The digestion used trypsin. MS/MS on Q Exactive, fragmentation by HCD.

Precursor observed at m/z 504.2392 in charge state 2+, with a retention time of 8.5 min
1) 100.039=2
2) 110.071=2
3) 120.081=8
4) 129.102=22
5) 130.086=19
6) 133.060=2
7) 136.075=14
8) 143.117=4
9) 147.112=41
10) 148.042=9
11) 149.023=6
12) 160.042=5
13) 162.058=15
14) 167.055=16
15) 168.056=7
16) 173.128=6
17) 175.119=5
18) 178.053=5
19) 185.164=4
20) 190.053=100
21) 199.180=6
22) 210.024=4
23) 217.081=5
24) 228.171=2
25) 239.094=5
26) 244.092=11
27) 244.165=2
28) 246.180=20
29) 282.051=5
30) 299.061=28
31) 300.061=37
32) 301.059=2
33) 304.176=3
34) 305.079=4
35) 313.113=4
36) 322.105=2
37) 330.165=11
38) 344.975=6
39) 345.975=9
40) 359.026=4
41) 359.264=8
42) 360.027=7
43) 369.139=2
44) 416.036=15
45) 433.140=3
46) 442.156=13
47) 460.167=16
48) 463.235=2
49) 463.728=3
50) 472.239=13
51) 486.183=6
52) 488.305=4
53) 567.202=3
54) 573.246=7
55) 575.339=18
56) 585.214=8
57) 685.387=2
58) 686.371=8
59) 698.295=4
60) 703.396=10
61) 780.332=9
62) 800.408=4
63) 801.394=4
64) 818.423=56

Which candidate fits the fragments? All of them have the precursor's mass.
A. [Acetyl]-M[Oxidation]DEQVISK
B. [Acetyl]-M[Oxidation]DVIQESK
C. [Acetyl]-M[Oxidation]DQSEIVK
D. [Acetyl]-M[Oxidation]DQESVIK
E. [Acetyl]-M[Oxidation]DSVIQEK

C: [Acetyl]-M[Oxidation]DQSEIVK.

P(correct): 99%
Peak annotations:
129.10,y1-H2O
130.09,y1-NH3
147.11,y1
162.06,a1
190.05,b1
217.08,int. SE
228.17,y2-H2O
244.09,int. DQ
246.18,y2
305.08,b2
330.17,int. SEI
359.26,y3
369.14,b3-CH4SO
433.14,b3
460.17,int. DQSE
472.24,precursor-CH4SO 2+
488.31,y4
575.34,y5
585.21,b5-CH4SO
685.39,y6-H2O
686.37,y6-NH3
698.30,b6-CH4SO
703.40,y6
800.41,y7-H2O
801.39,y7-NH3
818.42,y7